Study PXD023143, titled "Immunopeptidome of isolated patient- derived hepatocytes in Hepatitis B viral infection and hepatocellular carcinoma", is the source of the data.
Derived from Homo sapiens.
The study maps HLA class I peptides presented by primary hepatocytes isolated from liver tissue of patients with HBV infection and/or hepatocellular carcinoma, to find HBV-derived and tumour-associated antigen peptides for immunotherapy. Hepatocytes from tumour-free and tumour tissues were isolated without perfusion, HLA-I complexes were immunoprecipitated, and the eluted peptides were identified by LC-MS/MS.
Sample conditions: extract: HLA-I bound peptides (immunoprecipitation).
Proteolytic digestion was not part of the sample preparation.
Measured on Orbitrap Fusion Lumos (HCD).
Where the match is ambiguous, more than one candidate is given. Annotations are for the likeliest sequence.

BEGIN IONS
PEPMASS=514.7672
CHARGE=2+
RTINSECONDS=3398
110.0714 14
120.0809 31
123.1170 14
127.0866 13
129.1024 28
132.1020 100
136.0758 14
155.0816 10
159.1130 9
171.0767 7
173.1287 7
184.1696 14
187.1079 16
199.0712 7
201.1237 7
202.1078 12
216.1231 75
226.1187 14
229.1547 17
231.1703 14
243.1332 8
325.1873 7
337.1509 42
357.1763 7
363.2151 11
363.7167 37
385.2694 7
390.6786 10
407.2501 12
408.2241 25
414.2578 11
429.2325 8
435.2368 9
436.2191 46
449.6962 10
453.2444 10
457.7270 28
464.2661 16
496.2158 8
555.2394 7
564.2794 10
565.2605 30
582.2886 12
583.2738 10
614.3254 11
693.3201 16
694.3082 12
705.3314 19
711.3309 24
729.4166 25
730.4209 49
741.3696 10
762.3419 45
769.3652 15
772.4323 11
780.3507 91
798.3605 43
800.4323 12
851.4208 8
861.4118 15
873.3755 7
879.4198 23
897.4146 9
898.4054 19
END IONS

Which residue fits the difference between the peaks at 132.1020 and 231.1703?
The match is valine (V): gap 99.0683, residue mass 99.0684.

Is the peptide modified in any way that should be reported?
No, none to report.

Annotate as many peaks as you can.
132.1020 y1, 159.1130 int(SV-CO), 187.1079 int(SV), 226.1187 b2, 231.1703 y2, 325.1873 int(PQV), 337.1509 b3-NH3, 357.1763 int(QVE), 429.2325 y4-H2O, 435.2368 b4-H2O, 436.2191 b4-NH3, 453.2444 b4, 564.2794 b5-H2O, 565.2605 b5-NH3, 582.2886 b5, 583.2738 int(PQVEE), 693.3201 b6-H2O, 694.3082 b6-NH3, 711.3309 b6, 780.3507 b7-H2O, 798.3605 b7, 879.4198 b8-H2O

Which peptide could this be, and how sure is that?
{"QPQVEESVL": "near certain"}

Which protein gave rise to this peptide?
Nucleolar protein 56 (NOP56, O00567), residues 29 to 37.